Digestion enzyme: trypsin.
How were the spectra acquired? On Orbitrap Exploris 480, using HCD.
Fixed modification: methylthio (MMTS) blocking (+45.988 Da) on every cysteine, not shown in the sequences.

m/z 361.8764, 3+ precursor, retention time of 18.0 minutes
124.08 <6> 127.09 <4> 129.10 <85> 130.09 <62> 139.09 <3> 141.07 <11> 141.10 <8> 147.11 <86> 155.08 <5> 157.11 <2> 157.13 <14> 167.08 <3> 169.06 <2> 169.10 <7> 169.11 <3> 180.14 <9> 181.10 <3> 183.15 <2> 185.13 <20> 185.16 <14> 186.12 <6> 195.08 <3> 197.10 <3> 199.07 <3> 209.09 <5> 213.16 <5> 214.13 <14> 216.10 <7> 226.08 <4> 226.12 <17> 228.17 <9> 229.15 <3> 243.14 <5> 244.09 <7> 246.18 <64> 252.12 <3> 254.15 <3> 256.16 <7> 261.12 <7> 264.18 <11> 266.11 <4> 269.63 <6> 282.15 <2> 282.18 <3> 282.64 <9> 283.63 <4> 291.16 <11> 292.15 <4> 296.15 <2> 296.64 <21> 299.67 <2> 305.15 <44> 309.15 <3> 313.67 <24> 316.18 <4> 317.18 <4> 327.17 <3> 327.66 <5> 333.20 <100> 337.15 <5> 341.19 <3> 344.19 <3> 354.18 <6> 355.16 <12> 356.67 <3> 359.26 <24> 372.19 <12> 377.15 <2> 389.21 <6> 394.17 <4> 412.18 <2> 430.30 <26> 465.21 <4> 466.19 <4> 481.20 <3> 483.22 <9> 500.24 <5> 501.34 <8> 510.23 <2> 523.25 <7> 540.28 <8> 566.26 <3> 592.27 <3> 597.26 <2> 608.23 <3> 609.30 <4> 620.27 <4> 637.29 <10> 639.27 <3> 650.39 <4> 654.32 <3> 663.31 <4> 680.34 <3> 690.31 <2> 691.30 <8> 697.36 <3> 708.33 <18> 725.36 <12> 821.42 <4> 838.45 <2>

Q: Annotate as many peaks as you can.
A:
m/z 147.11: y1
m/z 246.18: y2
m/z 359.26: y3
m/z 180.14: y3++
m/z 430.30: y4
m/z 501.34: y5
m/z 243.14: b2
m/z 372.19: b3
m/z 500.24: b4
m/z 292.15: b5++
m/z 654.32: b6
m/z 327.66: b6++
m/z 725.36: b7
m/z 838.45: b8
m/z 129.10: y1-H2O
m/z 130.09: y1-NH3
m/z 228.17: y2-H2O
m/z 229.15: y2-NH3
m/z 226.12: b2-NH3
m/z 354.18: b3-H2O
m/z 355.16: b3-NH3
m/z 483.22: b4-NH3
m/z 566.26: b5-NH3
m/z 283.63: b5-NH3++
m/z 637.29: b6-NH3
m/z 708.33: b7-NH3
m/z 344.19: a3
m/z 697.36: a7
m/z 256.16: internal-AAI
m/z 412.18: internal-EQT[-18.0106]A

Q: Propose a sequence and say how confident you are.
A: {"KNEQT[-18.0106]AAIVK": "90%"}